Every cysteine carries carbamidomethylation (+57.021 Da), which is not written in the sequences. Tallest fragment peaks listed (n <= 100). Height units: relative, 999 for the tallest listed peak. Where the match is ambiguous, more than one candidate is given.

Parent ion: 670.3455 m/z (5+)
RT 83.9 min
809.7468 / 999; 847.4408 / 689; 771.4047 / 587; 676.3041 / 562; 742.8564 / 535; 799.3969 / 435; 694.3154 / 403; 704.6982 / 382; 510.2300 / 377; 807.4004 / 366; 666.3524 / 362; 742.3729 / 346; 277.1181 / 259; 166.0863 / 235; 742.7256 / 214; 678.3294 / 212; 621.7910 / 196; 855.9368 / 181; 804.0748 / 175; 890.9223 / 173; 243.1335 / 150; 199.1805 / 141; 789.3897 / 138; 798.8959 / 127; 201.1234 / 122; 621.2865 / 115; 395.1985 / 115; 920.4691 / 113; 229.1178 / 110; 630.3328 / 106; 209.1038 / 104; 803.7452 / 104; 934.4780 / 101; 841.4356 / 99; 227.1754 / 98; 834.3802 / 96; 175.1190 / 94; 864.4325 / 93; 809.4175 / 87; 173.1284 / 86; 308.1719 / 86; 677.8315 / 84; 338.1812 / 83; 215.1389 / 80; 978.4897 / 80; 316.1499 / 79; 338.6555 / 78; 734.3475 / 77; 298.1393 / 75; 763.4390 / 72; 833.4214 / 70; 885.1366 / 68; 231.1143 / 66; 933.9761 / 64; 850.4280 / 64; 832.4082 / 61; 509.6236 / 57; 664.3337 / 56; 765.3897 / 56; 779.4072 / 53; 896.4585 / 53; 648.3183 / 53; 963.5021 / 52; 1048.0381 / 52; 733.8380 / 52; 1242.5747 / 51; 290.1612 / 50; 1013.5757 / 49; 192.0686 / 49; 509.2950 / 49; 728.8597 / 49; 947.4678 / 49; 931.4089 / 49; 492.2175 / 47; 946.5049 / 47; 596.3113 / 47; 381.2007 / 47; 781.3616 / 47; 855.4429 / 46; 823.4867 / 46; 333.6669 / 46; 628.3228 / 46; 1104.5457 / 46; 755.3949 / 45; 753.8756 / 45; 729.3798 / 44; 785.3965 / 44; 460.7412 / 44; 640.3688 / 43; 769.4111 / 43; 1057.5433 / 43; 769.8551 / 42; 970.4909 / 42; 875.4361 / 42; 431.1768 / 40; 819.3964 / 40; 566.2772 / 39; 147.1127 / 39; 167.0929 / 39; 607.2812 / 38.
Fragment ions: 173.1284 [internal SI-CO]; 175.1190 [y1]; 199.1805 [internal IL-CO]; 201.1234 [internal SI]; 209.1038 [b2]; 227.1754 [internal IL]; 229.1178 [internal LD]; 290.1612 [b3-H2O]; 298.1393 [internal LDS-H2O]; 308.1719 [b3]; 316.1499 [internal LDS]; 338.6555 [b7-H2O²⁺]; 395.1985 [b4]; 431.1768 [internal DSLD]; 460.7412 [b9²⁺]; 492.2175 [b5-H2O]; 509.2950 [y12³⁺]; 510.2300 [b5]; 607.2812 [b6]; 666.3524 [y16³⁺]; 676.3041 [b7-H2O]; 694.3154 [b7]; 704.6982 [y17³⁺]; 763.4390 [y12²⁺]; 769.4111 [y6-NH3]; 771.4047 [y19³⁺]; 779.4072 [a8]; 789.3897 [b15²⁺]; 807.4004 [b8]; 809.7468 [y20³⁺]; 847.4408 [y21³⁺]; 885.1366 [y22³⁺]; 933.9761 [y15-NH3²⁺]; 934.4780 [y15-NH3²⁺ 13C]; 946.5049 [y24³⁺]; 1048.0381 [y17-NH3²⁺]; 1104.5457 [b11-H2O]
Interpretation: HAVSDPSILDSLDLNEDEREVLINNINRR isolated at M+1
P(correct): 0.65
Alternatives: HAVSDPSILDSLDLN[Deamidated]EDEREVLINNINRR - 0.20
Precursor neutral mass: 3346.691 Da (M+1 peak)

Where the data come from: The sample was taken from Homo sapiens. Sample details: strain: NB4; material: cells; medium: RPMI-1640; method: label-free nanoLC-MS/MS, Q Exactive, Top10 HCD. Enzymatic digestion was performed using trypsin. The data were collected using HCD fragmentation.